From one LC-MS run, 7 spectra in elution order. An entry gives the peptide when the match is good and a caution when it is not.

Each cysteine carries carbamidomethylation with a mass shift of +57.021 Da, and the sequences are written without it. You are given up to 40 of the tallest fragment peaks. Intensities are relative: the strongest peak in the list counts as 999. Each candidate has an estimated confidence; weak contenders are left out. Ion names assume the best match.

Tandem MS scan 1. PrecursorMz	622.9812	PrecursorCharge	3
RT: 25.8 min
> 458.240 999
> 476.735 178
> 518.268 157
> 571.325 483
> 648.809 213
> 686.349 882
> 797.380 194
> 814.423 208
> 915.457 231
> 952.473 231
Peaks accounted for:
m/z 458.240: y4
m/z 571.325: y5
m/z 686.349: y6
m/z 915.457: y8
m/z 952.473: b8
m/z 476.735: b8 2+
m/z 648.809: b11 2+
m/z 797.380: y7-NH3
m/z 518.268: b9-H2O 2+
Proposed peptide: IKHDIDTETQDIPDAR
Conf.: 90%
Mass error: +5.3 ppm
Neutral mass: 1865.922 Da

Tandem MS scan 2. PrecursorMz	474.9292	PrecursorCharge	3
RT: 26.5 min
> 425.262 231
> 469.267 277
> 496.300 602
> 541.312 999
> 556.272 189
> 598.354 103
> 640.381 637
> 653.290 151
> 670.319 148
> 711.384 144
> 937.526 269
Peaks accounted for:
m/z 541.312: y5
m/z 640.381: y6
m/z 556.272: b5
m/z 670.319: b6
m/z 653.290: b6-NH3
Proposed peptide: LQENANLVGSHLK
Conf.: 90%
Mass error: +2.2 ppm
Neutral mass: 1421.766 Da

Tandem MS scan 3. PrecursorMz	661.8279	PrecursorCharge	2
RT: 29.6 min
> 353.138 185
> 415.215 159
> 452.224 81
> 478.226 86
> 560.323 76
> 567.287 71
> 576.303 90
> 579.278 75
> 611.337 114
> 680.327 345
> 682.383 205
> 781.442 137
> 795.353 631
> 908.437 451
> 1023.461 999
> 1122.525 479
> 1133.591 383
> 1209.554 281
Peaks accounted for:
m/z 478.226: y4
m/z 579.278: y5
m/z 680.327: y6
m/z 795.353: y7
m/z 908.437: y8
m/z 1023.461: y9
m/z 1122.525: y10
m/z 1209.554: y11
m/z 415.215: b4
Proposed peptide: LSVDIDTTSSER
Conf.: 99%
Mass error: +3.9 ppm
Neutral mass: 1321.641 Da

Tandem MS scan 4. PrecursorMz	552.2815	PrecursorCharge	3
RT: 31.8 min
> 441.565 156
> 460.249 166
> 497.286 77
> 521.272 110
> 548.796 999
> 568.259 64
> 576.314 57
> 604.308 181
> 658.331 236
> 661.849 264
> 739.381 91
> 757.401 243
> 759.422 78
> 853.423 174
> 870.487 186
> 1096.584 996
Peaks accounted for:
m/z 521.272: y4
m/z 658.331: y5
m/z 757.401: y6
m/z 870.487: y7
m/z 1096.584: y9
m/z 548.796: y9 2+
m/z 661.849: y11 2+
m/z 604.308: y10-H2O 2+
m/z 576.314: int(PEIVH)
m/z 739.381: int(PEIVHY)
Proposed peptide: AGGFPEPEIVHYNPK
Conf.: 90%
Mass error: +4.6 ppm
Neutral mass: 1653.823 Da

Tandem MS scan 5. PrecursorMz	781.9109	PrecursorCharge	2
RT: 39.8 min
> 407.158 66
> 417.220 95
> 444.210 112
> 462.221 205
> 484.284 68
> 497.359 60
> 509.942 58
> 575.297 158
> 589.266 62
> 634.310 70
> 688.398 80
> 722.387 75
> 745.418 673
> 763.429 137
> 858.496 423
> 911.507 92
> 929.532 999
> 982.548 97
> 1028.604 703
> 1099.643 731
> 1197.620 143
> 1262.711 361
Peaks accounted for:
m/z 462.221: y4
m/z 575.297: y5
m/z 688.398: y6
m/z 745.418: y7
m/z 858.496: y8
m/z 929.532: y9
m/z 1028.604: y10
m/z 1099.643: y11
m/z 1262.711: y12
m/z 444.210: y4-H2O
m/z 911.507: y9-H2O
m/z 407.158: int(DQY)
Proposed peptide: GDQYAVALGLLEEGK
Conf.: 99%
Mass error: +5.4 ppm
Neutral mass: 1561.807 Da

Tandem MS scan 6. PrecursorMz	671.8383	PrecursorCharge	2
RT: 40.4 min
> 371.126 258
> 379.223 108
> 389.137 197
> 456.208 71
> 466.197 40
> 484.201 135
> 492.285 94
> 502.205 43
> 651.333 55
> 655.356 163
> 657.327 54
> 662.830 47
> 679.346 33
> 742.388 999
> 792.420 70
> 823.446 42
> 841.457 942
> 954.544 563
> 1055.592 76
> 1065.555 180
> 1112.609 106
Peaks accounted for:
m/z 492.285: y4
m/z 655.356: y5
m/z 742.388: y6
m/z 841.457: y7
m/z 954.544: y8
m/z 1055.592: y9
m/z 1112.609: y10
m/z 389.137: b4
m/z 502.205: b5
m/z 823.446: y7-H2O
m/z 371.126: b4-H2O
m/z 484.201: b5-H2O
m/z 662.830: parent-H2O 2+
Proposed peptide: DDGTLVSYIGFR
Conf.: 99%
Mass error: +4.1 ppm
Neutral mass: 1341.662 Da

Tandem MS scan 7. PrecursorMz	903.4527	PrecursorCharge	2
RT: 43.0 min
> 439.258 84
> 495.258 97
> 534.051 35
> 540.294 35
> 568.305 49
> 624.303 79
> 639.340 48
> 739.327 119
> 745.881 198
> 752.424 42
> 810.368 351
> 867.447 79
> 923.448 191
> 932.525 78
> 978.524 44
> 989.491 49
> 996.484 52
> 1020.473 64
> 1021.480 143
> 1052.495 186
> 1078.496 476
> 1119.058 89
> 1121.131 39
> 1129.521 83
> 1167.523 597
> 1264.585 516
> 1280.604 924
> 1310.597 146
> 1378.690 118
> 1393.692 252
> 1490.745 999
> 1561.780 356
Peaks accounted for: no assignments
Proposed peptide: none found
Neutral mass: 1804.891 Da

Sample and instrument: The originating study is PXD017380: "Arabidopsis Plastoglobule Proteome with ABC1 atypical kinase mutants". Species sampled: Arabidopsis thaliana. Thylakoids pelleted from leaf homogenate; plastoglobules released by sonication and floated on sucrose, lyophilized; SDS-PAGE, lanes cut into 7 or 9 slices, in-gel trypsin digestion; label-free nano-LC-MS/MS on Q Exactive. Recorded for this sample: strain: Col-0; time: 2.5 weeks growth; medium: soil, 16 hour photoperiod. The protease here was trypsin. Acquisition instrument: Q Exactive.